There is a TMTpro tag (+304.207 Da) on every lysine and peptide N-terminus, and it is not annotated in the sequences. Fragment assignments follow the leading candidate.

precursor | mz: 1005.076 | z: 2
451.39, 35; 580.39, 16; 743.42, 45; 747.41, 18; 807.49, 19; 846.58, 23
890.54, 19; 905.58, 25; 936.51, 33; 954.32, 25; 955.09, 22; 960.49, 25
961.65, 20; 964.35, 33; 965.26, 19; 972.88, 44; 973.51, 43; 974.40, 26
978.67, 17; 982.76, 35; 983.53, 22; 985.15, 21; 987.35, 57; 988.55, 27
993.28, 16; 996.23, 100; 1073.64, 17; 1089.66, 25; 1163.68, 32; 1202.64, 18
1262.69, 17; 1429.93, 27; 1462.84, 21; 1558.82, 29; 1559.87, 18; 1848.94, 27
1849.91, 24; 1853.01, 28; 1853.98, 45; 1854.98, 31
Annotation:
- 451.39: y1
- 580.39: y2
- 807.49: y4
- 1163.68: y7
- 1262.69: y8
- 1462.84: y10
- 747.41: b4
- 846.58: b5
- 960.49: b6
- 1089.66: b7
- 1202.64: b8
- 1429.93: b10
- 1558.82: b11
- 996.23: prec-H2O++
- 1559.87: b11 isotope
Best candidate: EIAEVNEINLEK - near certain
Elemental formula: C76[13C]14H151N17[15N]4O29
Matched intensity: 37%
Bond coverage: 8 of 11
Organism: Homo sapiens

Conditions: The sample was prepared from Homo sapiens. The sample: strain: HEK293T; material: cultured cells; extract: AHA-labelled newly synthesized proteins, streptavidin enrichment. Proteins were subjected to digestion with trypsin. Fragmentation: CID; instrument: Orbitrap Fusion Lumos. The fragment scans are low resolution (about ±0.5 m/z).